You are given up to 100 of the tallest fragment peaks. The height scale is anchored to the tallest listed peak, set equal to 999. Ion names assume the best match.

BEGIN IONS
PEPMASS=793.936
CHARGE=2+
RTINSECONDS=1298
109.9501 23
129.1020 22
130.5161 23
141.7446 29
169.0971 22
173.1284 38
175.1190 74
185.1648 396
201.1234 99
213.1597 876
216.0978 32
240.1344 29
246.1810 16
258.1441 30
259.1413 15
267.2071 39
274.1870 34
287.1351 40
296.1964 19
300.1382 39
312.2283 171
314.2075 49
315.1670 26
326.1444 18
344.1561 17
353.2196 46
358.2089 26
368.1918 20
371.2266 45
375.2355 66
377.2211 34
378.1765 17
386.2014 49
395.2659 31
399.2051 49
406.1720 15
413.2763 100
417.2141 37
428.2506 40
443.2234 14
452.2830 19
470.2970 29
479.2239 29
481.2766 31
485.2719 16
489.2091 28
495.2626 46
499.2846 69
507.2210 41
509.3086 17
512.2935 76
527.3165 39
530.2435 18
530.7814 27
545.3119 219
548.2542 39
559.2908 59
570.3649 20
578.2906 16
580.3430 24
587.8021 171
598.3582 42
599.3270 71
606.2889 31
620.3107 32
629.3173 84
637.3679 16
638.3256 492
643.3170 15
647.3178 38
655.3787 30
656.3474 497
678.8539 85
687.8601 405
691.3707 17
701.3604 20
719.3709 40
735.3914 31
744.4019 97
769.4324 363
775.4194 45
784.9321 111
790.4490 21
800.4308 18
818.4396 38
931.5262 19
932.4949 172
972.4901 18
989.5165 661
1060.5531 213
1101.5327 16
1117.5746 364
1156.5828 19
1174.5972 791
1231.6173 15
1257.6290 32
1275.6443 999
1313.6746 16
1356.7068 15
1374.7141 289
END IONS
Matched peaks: 173.1284 [int. VT-CO], 175.1190 [y1], 185.1648 [a2], 201.1234 [int. VT], 213.1597 [b2], 216.0978 [int. TGG], 240.1344 [int. VTG-H2O], 258.1441 [int. VTG], 274.1870 [y2], 287.1351 [int. TGGA], 296.1964 [int. LVT-H2O], 312.2283 [b3], 314.2075 [int. LVT], 315.1670 [int. VTGG], 326.1444 [int. SHT], 358.2089 [y3-NH3], 371.2266 [int. LVTG], 375.2355 [y3], 395.2659 [b4-H2O], 413.2763 [b4], 452.2830 [b5-H2O], 470.2970 [b5], 495.2626 [y9^2+], 509.3086 [b6-H2O], 512.2935 [y4], 527.3165 [b6], 530.7814 [y10^2+], 559.2908 [y11^2+], 570.3649 [a7], 580.3430 [b7-H2O], 587.8021 [y12^2+], 598.3582 [b7], 599.3270 [y5], 629.3173 [y13-H2O^2+], 637.3679 [b8-H2O], 638.3256 [y13^2+], 655.3787 [b8], 656.3474 [y6], 678.8539 [y14-H2O^2+], 687.8601 [y14^2+], 735.3914 [y15-H2O^2+], 744.4019 [y15^2+], 769.4324 [y7], 784.9321 [p-H2O^2+], 790.4490 [a9], 800.4308 [b9-H2O], 818.4396 [b9], 931.5262 [b10], 932.4949 [y8], 972.4901 [y9-NH3], 989.5165 [y9], 1060.5531 [y10], 1117.5746 [y11], 1156.5828 [y12-H2O], 1174.5972 [y12], 1257.6290 [y13-H2O], 1275.6443 [y13], 1313.6746 [b14], 1356.7068 [y14-H2O], 1374.7141 [y14]
Top hit: VLVTGGAGYIGSHTVR (confident, 99%)
Chemical formula: C70H115N21O21; Matched intensity: 87%; Bond coverage: 15 of 15; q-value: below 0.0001; Protein: UDP-glucose 4-epimerase (Amuc_1125, B2UR66); Residues: 3-18; Taxon: Akkermansia muciniphila; Residues whose order the peaks leave open: none

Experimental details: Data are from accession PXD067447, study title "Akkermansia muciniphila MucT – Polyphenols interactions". Taxon: Akkermansia muciniphila ATCC BAA-835. Sample details: strain: MucT (ATCC BAA-835); material: cells; medium: basal medium; treatment: vehicle control; time: 21 h. Enzyme: trypsin. Instrument: Orbitrap Exploris 480 (fragmentation by HCD).